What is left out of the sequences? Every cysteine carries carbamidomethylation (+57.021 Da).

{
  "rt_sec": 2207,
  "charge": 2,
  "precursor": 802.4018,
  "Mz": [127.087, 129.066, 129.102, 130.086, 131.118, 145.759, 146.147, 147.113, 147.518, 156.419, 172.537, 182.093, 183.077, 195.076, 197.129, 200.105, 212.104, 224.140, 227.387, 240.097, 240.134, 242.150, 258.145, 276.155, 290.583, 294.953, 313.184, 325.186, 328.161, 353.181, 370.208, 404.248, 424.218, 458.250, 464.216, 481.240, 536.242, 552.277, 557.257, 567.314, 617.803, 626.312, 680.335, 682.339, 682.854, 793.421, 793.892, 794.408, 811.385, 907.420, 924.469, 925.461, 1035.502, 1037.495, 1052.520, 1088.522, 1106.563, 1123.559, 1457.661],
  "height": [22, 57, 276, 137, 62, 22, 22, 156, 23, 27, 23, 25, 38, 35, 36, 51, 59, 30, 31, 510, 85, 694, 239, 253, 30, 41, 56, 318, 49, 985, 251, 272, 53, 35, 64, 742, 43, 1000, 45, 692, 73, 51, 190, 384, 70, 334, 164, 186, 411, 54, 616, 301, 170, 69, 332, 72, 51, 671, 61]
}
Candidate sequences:
* [Gln->pyro-Glu]-QQLQAQLEDYKEK 0.99
Calculated monoisotopic mass: 1602.7890 Da
Precursor mass error: +0.1 ppm
Protein: Cingulin (CGN, Q9P2M7)
Location: 870-882
Observed mass: 1602.789 Da
Fragment annotation: 129.102 y1-H2O+, 130.086 y1-NH3+, 147.113 y1+, 200.105 QA internal, 212.104 a2+, 240.097 b2+, 242.150 QL internal, 258.145 y2-H2O+, 276.155 y2+, 313.184 LQA internal, 325.186 a3+, 328.161 QAQ internal, 353.181 b3+, 370.208 QLQ internal, 404.248 y3+, 464.216 b4-NH3+, 481.240 b4+, 552.277 b5+, 567.314 y4+, 617.803 y10-NH3++, 626.312 y10++, 680.335 b6+, 682.339 y5+, 682.854 y11++, 793.421 b7+, 793.892 precursor-NH3++, 811.385 y6+, 924.469 y7+, 1035.502 y8-NH3+, 1037.495 b9+, 1052.520 y8+, 1123.559 y9+

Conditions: Taxonomy: Homo sapiens. Fragmentation method: HCD.